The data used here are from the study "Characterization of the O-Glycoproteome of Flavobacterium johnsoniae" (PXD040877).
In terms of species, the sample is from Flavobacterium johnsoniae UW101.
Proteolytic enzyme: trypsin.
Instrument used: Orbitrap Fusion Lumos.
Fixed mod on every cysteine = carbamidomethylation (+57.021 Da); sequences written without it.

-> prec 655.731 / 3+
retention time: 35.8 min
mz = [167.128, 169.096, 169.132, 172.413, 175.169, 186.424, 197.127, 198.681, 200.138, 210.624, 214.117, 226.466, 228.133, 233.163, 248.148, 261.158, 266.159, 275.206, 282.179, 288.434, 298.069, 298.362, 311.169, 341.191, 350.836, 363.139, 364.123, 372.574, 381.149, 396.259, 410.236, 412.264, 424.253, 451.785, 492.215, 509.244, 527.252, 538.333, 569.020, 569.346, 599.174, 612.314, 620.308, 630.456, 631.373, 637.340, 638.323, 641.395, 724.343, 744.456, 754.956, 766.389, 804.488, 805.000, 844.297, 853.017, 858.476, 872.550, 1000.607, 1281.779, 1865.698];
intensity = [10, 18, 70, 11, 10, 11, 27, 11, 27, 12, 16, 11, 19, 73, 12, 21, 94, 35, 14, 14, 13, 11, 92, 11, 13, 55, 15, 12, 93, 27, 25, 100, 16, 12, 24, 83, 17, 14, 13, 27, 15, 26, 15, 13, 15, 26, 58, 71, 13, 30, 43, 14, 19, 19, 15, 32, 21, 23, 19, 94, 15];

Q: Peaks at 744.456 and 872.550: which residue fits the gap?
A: Gap 128.094: lysine (K), residue mass 128.095.

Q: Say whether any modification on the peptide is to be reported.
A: None to report.

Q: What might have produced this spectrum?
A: IFPVNLPALQKIEINKK, probability 99%

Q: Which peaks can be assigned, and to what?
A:
a2	233.163
b2	261.158
y2	275.206
int(LPA)	282.179
int(PVN)	311.169
int(PALQ)	410.236
int(PVNL)	424.253
int(PALQK)	538.333
y5	631.373
y11++	641.395
y6	744.456
y13++	754.956
y14++	804.488
y15++	853.017
y7	872.550
y8	1000.607
y11	1281.779

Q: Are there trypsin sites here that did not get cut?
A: Missed cleavages: 2; C-terminal to K11 and K16.

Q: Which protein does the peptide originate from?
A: Large ribosomal subunit protein bL19 (rplS, A5FHV5), residues 74 to 90.